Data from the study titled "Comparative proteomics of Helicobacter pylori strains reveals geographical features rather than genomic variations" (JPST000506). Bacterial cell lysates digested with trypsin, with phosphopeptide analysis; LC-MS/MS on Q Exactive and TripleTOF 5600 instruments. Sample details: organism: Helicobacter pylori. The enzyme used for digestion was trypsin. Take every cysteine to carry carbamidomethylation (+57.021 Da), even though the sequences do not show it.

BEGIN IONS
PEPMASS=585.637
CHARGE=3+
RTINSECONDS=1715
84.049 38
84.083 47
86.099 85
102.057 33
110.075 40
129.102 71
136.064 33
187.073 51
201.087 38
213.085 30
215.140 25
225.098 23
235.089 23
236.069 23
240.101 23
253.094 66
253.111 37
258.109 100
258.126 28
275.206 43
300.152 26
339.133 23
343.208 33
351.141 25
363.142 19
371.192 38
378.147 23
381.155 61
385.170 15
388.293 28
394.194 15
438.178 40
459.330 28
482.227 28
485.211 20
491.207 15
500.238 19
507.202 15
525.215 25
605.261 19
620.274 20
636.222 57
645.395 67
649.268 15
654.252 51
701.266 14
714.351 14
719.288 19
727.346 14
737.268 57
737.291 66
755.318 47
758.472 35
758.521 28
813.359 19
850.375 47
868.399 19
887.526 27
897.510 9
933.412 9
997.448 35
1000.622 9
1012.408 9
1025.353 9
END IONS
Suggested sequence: DHQGSETIEIGEAIKK 0.99
PTMs: none
Chemical formula: C74H123N21O28
Share of listed intensity explained: 68%
Bonds covered: 12 of 15
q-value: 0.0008
Neutral mass: 1753.889 Da
Order not shown by the fragments: D1-H2, G11-E12
Matched peaks:
84.083	Imm-K-17
86.099	Imm-L/I
102.057	Imm-E
110.075	Imm-H
129.102	y1-18
187.073	int GE
201.087	int EA
215.140	int TI
225.098	a2
235.089	b2-18
240.101	int GEA-18
253.094	b2
258.109	int GEA
275.206	y2
363.142	b3-18
371.192	int IGEA
378.147	b7^2
381.155	b3
388.293	y3
438.178	b4
459.330	y4
507.202	b5-18
525.215	b5
636.222	b6-18
645.395	y6
654.252	b6
737.291	b7-18
755.318	b7
758.472	y7
850.375	b8-18
868.399	b8
887.526	y8
997.448	b9
1000.622	y9